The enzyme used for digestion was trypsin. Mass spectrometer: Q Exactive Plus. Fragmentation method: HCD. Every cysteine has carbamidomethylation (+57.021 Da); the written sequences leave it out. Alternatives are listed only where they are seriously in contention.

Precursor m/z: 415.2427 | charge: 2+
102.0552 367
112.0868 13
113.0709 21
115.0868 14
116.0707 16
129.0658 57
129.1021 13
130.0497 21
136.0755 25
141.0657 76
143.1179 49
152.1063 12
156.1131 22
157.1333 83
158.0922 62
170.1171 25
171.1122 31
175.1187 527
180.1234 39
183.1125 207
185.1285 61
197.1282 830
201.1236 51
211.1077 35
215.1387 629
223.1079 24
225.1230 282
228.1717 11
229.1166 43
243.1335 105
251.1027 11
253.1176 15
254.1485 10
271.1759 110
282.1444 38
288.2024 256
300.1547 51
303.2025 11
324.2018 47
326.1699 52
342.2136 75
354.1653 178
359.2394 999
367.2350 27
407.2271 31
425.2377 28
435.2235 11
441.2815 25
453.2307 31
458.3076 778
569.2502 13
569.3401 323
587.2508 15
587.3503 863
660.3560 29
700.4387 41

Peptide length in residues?
Residue count: 7.

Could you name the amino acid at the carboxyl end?
R (arginine).

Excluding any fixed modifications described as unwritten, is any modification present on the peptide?
No, none.

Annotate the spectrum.
175.12: y1 +R
288.20: y2 +I
359.24: y3 +A
458.31: y4 +V
587.35: y5 +E
700.44: y6 +L
243.13: b2 +EL
158.09: y1-NH3
271.18: y2-NH3
342.21: y3-NH3
441.28: y4-NH3
569.34: y5-H2O
225.12: b2-H2O
354.17: b3-H2O
453.23: b4-H2O
102.06: a1
215.14: a2
143.12: internal VA-CO
157.13: internal AI-CO
171.11: internal VA
185.13: internal AI
201.12: internal EV-CO
211.11: internal EV-H2O
229.12: internal EV
282.14: internal EVA-H2O
300.15: internal EVA
112.09: imm R-NH3

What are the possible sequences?
  ELEVAIR 0.99

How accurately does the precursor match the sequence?
By calculation the m/z is 415.2425, which means an error of +0.4 ppm.

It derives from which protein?
Plasma alpha-L-fucosidase (FUCA2, Q9BTY2), residues 164 to 170.

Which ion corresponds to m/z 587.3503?
m/z 587.3503 is due to y5, that is, the last 5 residues (EVAIR), charge 1+.